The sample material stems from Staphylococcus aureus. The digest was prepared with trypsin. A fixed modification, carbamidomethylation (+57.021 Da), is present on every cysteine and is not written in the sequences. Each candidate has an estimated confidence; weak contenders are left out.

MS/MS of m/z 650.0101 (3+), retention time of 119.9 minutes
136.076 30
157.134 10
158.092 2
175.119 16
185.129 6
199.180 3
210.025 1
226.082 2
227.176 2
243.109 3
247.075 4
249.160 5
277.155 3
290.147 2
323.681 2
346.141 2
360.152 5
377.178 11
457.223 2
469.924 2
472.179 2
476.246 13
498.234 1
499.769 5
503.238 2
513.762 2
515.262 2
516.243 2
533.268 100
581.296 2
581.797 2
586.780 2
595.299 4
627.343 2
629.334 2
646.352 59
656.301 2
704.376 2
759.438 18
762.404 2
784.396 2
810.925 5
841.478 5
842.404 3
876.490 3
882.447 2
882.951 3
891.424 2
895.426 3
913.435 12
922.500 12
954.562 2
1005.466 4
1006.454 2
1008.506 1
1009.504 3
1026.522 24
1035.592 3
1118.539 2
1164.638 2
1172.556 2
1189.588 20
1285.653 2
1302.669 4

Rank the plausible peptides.
ALNQNDKELYILGVSDR
Confidence: 99%
Other possibilities: none

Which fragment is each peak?
175.119	y_1
290.147	y_2
377.178	y_3
476.246	y_4
533.268	y_5
646.352	y_6
323.681	y_6(2+)
759.438	y_7
922.500	y_8
1035.592	y_9
1164.638	y_10
704.376	y_12(2+)
882.447	y_15(2+)
185.129	b_2
656.301	b_6
784.396	b_7
913.435	b_8
457.223	b_8(2+)
1026.522	b_9
513.762	b_9(2+)
1189.588	b_10
595.299	b_10(2+)
1302.669	b_11
158.092	y_1-NH3
360.152	y_3-NH3
515.262	y_5-H2O
516.243	y_5-NH3
895.426	b_8-H2O
1008.506	b_9-H2O
1009.504	b_9-NH3
1172.556	b_10-NH3
586.780	b_10-NH3(2+)
1285.653	b_11-NH3
157.134	a_2
199.180	int(IL-CO)
227.176	int(IL)
243.109	int(NQ)
249.160	int(LY-CO)
277.155	int(LY)
472.179	int(NQND)
136.076	imm Y
882.951	y_15(2+) iso1

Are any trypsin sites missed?
Missed cleavage count: 1; located after K7.

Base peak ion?
Identity of m/z 533.268: y_5 - the last 5 residues (GVSDR), charge 1+.